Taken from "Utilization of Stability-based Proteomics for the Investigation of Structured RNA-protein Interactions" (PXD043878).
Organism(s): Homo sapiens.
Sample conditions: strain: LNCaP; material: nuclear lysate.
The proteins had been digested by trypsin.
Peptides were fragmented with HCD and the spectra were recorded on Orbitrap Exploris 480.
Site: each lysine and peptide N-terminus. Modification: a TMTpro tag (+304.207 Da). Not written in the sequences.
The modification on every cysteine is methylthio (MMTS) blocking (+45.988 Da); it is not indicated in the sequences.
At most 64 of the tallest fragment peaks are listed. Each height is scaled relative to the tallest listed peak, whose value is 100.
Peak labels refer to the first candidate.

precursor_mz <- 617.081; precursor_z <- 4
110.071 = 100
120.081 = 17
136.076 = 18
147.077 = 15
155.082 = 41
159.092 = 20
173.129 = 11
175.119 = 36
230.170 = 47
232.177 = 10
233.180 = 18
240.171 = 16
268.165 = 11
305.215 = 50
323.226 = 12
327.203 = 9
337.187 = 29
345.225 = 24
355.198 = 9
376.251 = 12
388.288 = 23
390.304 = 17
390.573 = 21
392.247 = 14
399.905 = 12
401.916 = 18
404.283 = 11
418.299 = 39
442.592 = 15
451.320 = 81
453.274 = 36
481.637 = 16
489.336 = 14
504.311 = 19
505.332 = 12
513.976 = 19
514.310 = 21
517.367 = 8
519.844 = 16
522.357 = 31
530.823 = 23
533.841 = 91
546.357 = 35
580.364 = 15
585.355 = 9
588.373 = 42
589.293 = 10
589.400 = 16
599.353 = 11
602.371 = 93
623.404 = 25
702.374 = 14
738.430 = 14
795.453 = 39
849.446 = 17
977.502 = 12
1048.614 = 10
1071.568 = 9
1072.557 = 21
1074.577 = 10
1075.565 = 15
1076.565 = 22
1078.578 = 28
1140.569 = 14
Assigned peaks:
* 175.119 = y1
* 345.225 = y3
* 589.293 = y5
* 702.374 = y6
* 849.446 = y7
* 977.502 = y8
* 1140.569 = y9
* 376.251 = b1
* 530.823 = b4++
* 599.353 = b5++
* 399.905 = b5+++
* 442.592 = b6+++
* 110.071 = immonium H
* 120.081 = immonium F
* 136.076 = immonium Y
* 305.215 = intact tag
Best match: AHKDHQYQFLEDAVR [0.99]
PTMs: only the fixed ones
Elemental formula: C98[13C]14H171N27[15N]4O31
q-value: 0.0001
Observed mass: 2464.295 Da